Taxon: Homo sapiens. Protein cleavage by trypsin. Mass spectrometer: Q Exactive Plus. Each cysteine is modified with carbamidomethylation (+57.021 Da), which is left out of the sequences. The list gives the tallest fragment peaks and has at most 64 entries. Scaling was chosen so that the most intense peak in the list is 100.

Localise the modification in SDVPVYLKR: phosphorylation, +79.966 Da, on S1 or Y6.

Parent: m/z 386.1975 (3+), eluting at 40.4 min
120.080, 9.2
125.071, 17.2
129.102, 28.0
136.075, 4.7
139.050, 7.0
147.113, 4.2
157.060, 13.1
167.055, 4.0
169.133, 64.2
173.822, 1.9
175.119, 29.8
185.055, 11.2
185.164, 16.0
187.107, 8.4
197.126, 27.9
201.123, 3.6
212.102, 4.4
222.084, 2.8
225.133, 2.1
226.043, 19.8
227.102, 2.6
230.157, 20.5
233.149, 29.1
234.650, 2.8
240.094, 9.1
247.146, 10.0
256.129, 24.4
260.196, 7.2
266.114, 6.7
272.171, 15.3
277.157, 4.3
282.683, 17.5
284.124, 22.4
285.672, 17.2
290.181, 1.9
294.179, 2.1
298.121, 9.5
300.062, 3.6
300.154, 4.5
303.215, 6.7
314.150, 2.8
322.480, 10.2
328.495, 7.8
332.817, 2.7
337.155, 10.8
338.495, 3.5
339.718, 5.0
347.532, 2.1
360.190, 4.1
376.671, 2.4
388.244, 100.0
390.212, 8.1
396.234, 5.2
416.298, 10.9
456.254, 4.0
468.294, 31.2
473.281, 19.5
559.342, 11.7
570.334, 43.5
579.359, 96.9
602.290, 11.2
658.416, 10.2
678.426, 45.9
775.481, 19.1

The modified residue is S1: S(ph)DVPVYLKR. For y6(2+) at 388.244, y4 at 579.359 and y5 at 678.426, S1 gives a match and placement on Y6 gives none.

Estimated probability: 99%
Fragment matches: Imm-Y = 136.075; y1 = 175.119; b2-98 = 185.055; b3-98 = 284.124; y4(2+) = 290.181; y2 = 303.215; y5(2+) = 339.718; internal-PVY = 360.190; y6(2+) = 388.244; y3 = 416.298; y4 = 579.359; y5 = 678.426; y6 = 775.481